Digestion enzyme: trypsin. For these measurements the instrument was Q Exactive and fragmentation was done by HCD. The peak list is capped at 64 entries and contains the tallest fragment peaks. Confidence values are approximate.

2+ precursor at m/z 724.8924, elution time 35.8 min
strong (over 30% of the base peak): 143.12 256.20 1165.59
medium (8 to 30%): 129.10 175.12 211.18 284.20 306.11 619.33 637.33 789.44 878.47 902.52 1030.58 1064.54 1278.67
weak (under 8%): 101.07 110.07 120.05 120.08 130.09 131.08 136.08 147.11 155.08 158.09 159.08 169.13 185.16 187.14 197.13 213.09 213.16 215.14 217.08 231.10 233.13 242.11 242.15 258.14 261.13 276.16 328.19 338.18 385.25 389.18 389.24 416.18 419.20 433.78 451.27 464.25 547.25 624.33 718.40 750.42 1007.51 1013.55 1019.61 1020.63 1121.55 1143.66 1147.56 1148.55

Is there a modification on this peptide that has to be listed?
Yes. The peptide carries the following: oxidation on M3.

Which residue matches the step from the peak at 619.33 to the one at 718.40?
A difference of 99.07 is observed; it matches valine (V), residue mass 99.07.

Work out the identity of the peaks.
101.07 imm. Q
129.10 y_1-H2O
130.09 y_1-NH3
131.08 a_2
147.11 y_1
159.08 b_2
242.11 b_3-CH4SO
258.14 y_2-H2O
276.16 y_2
284.20 internal LAV
306.11 b_3
385.25 internal LAVT
389.18 internal M[Oxidation]LQ
389.24 y_3
419.20 b_4
547.25 b_5
619.33 y_5
718.40 y_6
789.44 y_7
902.52 y_8
1013.55 y_9-NH3
1030.58 y_9
1143.66 y_10

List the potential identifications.
SAM[Oxidation]LQLAVTEIEK (confident, 99%)

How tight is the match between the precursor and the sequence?
We calculate m/z 724.8869, so the error is +7.6 ppm.

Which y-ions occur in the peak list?
y1, y2, y3, y5, y6, y7, y8, y9 and y10.

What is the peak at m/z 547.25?
m/z 547.25 is identified as b_5, representing the first 5 residues (SAMLQ), charge 1+.